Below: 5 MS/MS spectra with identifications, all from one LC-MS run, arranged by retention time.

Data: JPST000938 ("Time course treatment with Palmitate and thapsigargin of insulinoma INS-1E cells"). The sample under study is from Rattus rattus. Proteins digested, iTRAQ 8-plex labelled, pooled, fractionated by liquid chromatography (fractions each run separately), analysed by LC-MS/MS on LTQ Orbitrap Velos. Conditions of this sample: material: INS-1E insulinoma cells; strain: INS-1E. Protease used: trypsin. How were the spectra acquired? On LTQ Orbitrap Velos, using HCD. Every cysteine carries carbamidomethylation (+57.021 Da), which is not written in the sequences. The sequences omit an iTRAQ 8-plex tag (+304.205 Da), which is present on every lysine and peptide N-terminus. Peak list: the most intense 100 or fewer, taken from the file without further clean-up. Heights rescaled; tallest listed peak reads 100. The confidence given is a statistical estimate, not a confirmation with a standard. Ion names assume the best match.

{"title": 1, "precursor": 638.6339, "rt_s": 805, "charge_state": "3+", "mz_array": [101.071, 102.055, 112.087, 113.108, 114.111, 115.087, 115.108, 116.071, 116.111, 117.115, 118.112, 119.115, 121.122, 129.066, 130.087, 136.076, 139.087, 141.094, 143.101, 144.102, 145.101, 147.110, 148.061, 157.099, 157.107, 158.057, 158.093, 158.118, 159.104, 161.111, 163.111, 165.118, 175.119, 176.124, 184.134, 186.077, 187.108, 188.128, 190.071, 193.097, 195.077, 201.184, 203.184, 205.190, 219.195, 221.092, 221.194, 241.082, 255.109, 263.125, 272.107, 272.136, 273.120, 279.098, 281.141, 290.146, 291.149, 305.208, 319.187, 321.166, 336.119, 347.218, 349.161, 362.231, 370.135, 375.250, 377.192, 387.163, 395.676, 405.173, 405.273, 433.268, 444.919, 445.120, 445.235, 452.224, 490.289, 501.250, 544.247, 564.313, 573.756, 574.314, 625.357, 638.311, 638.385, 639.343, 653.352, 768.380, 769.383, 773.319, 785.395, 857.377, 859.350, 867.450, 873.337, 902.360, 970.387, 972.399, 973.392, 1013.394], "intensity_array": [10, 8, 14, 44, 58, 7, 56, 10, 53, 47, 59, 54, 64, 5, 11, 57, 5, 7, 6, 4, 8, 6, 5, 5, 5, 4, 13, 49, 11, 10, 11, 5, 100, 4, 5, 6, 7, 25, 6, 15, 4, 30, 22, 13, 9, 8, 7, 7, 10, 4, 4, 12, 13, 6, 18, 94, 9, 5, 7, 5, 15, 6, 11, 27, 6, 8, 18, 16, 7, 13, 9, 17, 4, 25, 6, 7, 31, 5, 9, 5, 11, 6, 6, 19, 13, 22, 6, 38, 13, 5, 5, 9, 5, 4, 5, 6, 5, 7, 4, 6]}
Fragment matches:
* 175.119 = y1
* 290.146 = y2
* 121.122 = reporter ion
* 118.112 = reporter ion
* 114.111 = reporter ion
* 136.076 = imm. Y
* 115.108 = reporter ion
* 119.115 = reporter ion
* 116.111 = reporter ion
* 117.115 = reporter ion
* 113.108 = reporter ion
* 768.380 = b5
* 490.289 = b3
* 362.231 = b1
* 281.141 = y4++
* 433.268 = b2
* 387.163 = y3-H2O
* 336.119 = int(GYD)
* 193.097 = int(GY-CO)
* 112.087 = imm. R-NH3
* 769.383 = b5 iso1
* 158.093 = y1-NH3
* 405.173 = y3
* 273.120 = y2-NH3
* 272.136 = y2-H2O
* 573.756 = y9++
* 101.071 = imm. Q
* 291.149 = y2 iso1
* 405.273 = a2
* 544.247 = y4-NH3
* 221.092 = int(GY)
* 102.055 = imm. E
* 395.676 = y6++
* 653.352 = b4
* 902.360 = y7-NH3
* 279.098 = int(YD)
* 625.357 = a4
* 773.319 = y6-NH3
* 157.107 = y1-H2O
* 129.066 = int(AG)
* 305.208 = intact tag
* 867.450 = b6
* 176.124 = y1 iso1
Possible sequences:
- GAGYDVQENDRDDR	0.99

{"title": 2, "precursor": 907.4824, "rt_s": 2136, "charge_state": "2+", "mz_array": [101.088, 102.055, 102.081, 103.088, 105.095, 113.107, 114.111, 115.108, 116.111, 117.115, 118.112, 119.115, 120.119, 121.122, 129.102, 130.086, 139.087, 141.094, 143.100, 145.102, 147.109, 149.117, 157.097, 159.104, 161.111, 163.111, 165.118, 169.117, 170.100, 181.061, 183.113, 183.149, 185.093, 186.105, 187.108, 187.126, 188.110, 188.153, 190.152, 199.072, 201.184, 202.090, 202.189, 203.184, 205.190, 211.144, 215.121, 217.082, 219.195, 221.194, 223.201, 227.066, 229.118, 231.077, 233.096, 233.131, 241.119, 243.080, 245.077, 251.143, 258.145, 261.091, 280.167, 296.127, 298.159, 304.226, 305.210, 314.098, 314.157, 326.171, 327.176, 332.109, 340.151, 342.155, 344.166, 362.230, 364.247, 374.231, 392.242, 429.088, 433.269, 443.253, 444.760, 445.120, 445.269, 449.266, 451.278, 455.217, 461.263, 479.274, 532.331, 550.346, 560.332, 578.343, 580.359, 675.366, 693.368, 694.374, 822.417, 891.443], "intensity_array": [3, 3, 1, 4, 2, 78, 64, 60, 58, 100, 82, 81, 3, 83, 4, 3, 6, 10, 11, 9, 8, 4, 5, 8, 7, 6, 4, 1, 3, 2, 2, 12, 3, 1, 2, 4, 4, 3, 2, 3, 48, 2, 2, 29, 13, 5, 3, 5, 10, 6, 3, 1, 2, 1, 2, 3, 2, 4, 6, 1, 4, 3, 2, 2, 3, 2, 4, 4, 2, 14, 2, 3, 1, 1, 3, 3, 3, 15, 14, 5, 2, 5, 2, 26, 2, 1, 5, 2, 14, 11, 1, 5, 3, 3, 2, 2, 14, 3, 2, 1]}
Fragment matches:
* 117.115 = reporter ion
* 121.122 = reporter ion
* 118.112 = reporter ion
* 119.115 = reporter ion
* 113.107 = reporter ion
* 114.111 = reporter ion
* 115.108 = reporter ion
* 116.111 = reporter ion
* 461.263 = b2-H2O
* 392.242 = b1
* 693.368 = b4
* 479.274 = b2
* 451.278 = a2
* 550.346 = a3
* 305.210 = intact tag
* 364.247 = a1
* 694.374 = b4 iso1
* 102.055 = imm. E
* 120.119 = reporter ion
* 578.343 = b3
* 560.332 = b3-H2O
* 822.417 = b5
* 580.359 = y2
Possible sequences:
- SSVDESPLDEK	0.99

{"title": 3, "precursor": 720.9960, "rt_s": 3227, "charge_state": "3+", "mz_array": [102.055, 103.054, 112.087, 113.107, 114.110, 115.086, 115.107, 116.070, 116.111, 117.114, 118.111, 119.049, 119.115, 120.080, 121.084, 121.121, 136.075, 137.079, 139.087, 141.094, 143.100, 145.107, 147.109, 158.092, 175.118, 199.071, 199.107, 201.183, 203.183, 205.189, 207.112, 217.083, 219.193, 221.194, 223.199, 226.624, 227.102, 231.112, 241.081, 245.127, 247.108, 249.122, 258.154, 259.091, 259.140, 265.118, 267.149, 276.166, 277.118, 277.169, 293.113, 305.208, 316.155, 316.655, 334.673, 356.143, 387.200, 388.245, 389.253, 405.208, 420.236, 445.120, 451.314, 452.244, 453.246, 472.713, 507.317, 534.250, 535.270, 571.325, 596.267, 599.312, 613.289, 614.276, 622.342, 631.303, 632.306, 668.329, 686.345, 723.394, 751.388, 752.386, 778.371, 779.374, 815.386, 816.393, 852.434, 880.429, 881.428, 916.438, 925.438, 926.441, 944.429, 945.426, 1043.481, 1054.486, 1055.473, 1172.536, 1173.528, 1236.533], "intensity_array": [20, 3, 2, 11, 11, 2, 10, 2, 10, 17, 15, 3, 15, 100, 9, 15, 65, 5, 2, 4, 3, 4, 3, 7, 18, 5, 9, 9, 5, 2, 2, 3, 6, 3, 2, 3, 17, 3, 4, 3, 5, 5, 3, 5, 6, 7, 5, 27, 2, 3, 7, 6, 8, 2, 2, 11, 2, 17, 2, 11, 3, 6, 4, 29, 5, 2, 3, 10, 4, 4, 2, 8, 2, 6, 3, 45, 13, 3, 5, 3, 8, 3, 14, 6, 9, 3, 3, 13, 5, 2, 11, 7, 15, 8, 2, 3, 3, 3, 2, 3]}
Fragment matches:
* 136.075 = imm. Y
* 631.303 = y5
* 452.244 = b1
* 276.166 = y2
* 102.055 = imm. E
* 175.118 = y1
* 227.102 = int(PE)
* 117.114 = reporter ion
* 121.121 = reporter ion
* 118.111 = reporter ion
* 119.115 = reporter ion
* 944.429 = b5
* 778.371 = y6
* 880.429 = b5-CH4SO
* 632.306 = y5 iso1
* 113.107 = reporter ion
* 114.110 = reporter ion
* 925.438 = y7
* 405.208 = y3
* 356.143 = int(PEE)
* 115.107 = reporter ion
* 116.111 = reporter ion
* 534.250 = y4
* 199.107 = int(PE-CO)
* 815.386 = b4
* 751.388 = b4-CH4SO
* 316.155 = y5++
* 599.312 = b2
* 945.426 = b5 iso1
* 158.092 = y1-NH3
* 265.118 = int(EY-CO)
* 293.113 = int(EY)
* 926.441 = y7 iso1
* 614.276 = y5-NH3
* 779.374 = y6 iso1
* 305.208 = intact tag
* 259.140 = y2-NH3
* 249.122 = int(EF-CO)
* 686.345 = b3
* 259.091 = int(EE)
* 881.428 = b5-CH4SO iso1
* 137.079 = imm. Y iso1
* 199.071 = int(SE-H2O)
* 453.246 = b1 iso1
* 241.081 = int(EE-H2O)
* 571.325 = a2
* 217.083 = int(SE)
* 1054.486 = y8
* 622.342 = b3-CH4SO
* 668.329 = b3-H2O
* 1172.536 = b7-CH4SO
* 1236.533 = b7
* 258.154 = y2-H2O
* 245.127 = int(FP)
* 277.169 = y2 iso1
* 816.393 = b4 iso1
* 752.386 = b4-CH4SO iso1
* 1055.473 = y8 iso1
* 277.118 = int(EF)
* 613.289 = y5-H2O
* 1043.481 = b6-CH4SO
* 316.655 = y5++ iso1
* 916.438 = a5
* 387.200 = y3-H2O
* 1173.528 = b7-CH4SO iso1
* 112.087 = imm. R-NH3
Possible sequences:
- M[Oxidation]FSEEYEFFPEETR	0.99

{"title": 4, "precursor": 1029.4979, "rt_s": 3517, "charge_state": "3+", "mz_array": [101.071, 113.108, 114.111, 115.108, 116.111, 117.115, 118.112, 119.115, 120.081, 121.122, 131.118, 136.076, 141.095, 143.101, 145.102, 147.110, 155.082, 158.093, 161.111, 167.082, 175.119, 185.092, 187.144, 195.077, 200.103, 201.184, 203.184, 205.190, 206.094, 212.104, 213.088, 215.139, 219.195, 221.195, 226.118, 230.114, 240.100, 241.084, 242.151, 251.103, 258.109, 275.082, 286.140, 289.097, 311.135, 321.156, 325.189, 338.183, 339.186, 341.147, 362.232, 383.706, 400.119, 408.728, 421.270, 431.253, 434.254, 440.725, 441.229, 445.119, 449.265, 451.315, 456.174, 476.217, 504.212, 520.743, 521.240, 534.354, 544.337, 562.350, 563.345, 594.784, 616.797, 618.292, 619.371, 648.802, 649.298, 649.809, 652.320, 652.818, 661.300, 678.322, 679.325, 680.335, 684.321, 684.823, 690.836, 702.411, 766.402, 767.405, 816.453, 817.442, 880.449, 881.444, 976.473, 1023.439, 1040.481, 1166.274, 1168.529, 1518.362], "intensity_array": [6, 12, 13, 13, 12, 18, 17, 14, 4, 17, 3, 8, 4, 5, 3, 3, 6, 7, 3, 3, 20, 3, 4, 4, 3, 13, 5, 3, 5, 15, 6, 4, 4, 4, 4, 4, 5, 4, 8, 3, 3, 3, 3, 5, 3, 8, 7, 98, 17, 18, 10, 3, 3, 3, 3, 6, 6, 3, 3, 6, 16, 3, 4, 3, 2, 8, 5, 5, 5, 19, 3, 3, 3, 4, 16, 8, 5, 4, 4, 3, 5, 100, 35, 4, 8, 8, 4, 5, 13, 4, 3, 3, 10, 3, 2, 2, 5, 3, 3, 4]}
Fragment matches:
* 678.322 = y6
* 338.183 = y2
* 679.325 = y6 iso1
* 175.119 = y1
* 562.350 = b3
* 117.115 = reporter ion
* 341.147 = int(DPGA)
* 339.186 = y2 iso1
* 118.112 = reporter ion
* 121.122 = reporter ion
* 449.265 = b2
* 619.371 = b4
* 212.104 = int(QT-H2O)
* 119.115 = reporter ion
* 115.108 = reporter ion
* 114.111 = reporter ion
* 766.402 = b5
* 116.111 = reporter ion
* 113.108 = reporter ion
* 880.449 = b6
* 362.232 = b1
* 321.156 = y2-NH3
* 242.151 = int(LQ)
* 136.076 = imm. Y
* 158.093 = y1-NH3
* 101.071 = imm. Q
* 213.088 = int(DP)
* 431.253 = b2-H2O
* 155.082 = int(PG)
* 1040.481 = b7
* 534.354 = a3
* 661.300 = y6-NH3
* 544.337 = b3-H2O
* 240.100 = int(QE-H2O)
* 702.411 = b5-CH4SO
* 289.097 = int(CQ)
* 680.335 = y6 iso2
* 230.114 = int(QT)
* 767.405 = b5 iso1
* 187.144 = int(TL-CO)
* 226.118 = int(PGA)
* 215.139 = int(TL)
* 881.444 = b6 iso1
* 816.453 = b6-CH4SO
* 421.270 = a2
* 185.092 = int(DP-CO)
* 200.103 = int(QA)
* 1168.529 = b8
* 563.345 = b3 iso1
* 275.082 = int(NC)
* 258.109 = int(QE)
* 1023.439 = y9
* 504.212 = int(PGADY)
* 976.473 = b7-CH4SO
Possible sequences:
- GSLGM[Oxidation]NCQQALQTLIQETDPGADYR	0.99

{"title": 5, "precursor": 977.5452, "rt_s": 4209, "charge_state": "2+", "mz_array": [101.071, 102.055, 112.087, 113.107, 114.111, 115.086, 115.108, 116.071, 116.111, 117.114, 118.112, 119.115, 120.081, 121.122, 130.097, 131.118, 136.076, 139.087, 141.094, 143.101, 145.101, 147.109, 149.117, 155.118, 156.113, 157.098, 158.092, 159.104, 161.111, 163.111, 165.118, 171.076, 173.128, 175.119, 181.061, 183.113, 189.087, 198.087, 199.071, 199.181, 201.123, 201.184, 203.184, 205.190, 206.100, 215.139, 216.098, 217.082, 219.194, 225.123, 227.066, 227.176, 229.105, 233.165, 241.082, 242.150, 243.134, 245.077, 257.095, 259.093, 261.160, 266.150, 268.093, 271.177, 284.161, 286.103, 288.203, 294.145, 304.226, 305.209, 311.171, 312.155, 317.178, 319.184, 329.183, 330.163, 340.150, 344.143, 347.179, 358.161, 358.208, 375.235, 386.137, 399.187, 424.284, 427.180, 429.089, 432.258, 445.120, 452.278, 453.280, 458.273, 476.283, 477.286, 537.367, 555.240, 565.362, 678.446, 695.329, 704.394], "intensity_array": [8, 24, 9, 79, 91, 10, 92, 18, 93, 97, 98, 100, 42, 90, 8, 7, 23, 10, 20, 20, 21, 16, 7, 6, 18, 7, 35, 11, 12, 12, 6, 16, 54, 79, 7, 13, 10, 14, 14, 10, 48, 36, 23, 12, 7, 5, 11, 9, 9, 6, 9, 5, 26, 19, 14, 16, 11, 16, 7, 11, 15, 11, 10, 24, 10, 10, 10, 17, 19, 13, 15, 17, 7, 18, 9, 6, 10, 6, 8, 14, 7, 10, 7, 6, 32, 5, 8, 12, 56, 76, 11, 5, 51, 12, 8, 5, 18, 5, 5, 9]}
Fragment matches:
* 119.115 = reporter ion
* 118.112 = reporter ion
* 117.114 = reporter ion
* 116.111 = reporter ion
* 115.108 = reporter ion
* 114.111 = reporter ion
* 121.122 = reporter ion
* 113.107 = reporter ion
* 175.119 = y1
* 452.278 = b1
* 476.283 = y4
* 158.092 = y1-NH3
* 424.284 = a1
* 271.177 = y2-NH3
* 102.055 = imm. E
* 565.362 = b2
* 312.155 = int(SLE-H2O)
* 311.171 = int(LQS-H2O)
* 358.161 = int(LED)
* 305.209 = intact tag
* 477.286 = y4 iso1
* 453.280 = b1 iso1
* 288.203 = y2
* 340.150 = int(LED-H2O)
* 375.235 = y3
* 329.183 = int(LQS)
* 112.087 = imm. R-NH3
* 704.394 = y6
* 537.367 = a2
* 101.071 = imm. Q
* 358.208 = y3-NH3
* 330.163 = int(SLE)
* 344.143 = int(DLD)
* 458.273 = y4-H2O
* 678.446 = b3
Possible sequences:
- FLLQSLEDLDTSLR	0.99